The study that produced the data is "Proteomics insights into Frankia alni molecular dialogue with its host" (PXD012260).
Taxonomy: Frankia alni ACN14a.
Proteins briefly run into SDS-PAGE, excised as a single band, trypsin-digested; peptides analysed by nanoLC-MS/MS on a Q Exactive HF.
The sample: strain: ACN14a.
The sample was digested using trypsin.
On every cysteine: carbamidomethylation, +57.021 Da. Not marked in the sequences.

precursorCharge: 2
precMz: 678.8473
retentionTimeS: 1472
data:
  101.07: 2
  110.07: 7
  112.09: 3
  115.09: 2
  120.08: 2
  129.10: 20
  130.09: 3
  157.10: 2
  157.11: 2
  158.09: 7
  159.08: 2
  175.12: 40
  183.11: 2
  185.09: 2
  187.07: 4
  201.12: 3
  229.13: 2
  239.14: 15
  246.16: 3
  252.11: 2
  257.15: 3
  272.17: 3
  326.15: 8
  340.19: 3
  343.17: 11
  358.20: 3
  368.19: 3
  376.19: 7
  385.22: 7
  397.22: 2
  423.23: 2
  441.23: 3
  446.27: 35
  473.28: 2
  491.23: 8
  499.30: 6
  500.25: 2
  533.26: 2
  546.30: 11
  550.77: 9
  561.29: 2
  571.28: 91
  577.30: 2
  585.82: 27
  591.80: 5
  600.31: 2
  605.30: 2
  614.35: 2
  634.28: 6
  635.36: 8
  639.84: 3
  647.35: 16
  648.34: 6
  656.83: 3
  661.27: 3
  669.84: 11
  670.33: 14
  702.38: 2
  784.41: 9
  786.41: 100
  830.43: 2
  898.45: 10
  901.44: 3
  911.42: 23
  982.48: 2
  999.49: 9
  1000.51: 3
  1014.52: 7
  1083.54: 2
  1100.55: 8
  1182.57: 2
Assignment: ADRLDPQDVTAR
Confidence: 99%
Modified residues: none
Formula: C55H93N19O21
Calculated mass: 1355.6793 Da
Precursor error: +0.5 ppm
Share of listed intensity explained: 66%
Cleavages seen: 8 of 11
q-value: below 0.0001
Protein: HTH cro/C1-type domain-containing protein (FRAAL1014, Q0RRY6)
Residues: 113-124
Protein's organism: Frankia alni
Observed mass: 1355.680 Da
Annotated peaks: 175.12 y1; 246.16 y2; 446.27 y4; 561.29 y5; 786.41 y7; 901.44 y8; 1014.52 y9; 585.82 y10++; 187.07 b2; 343.17 b3; 571.28 b5; 911.42 b8; 1182.57 b11; 591.80 b11++; 157.11 y1-H2O; 158.09 y1-NH3; 229.13 y2-NH3; 577.30 y10-NH3++; 326.15 b3-NH3; 159.08 a2; 669.84 p-H2O++; 670.33 p-NH3++; 183.11 internal-VT-H2O; 201.12 internal-VT; 385.22 internal-DRL; 500.25 internal-DRLD; 101.07 Imm-Q; 112.09 Imm-R-NH3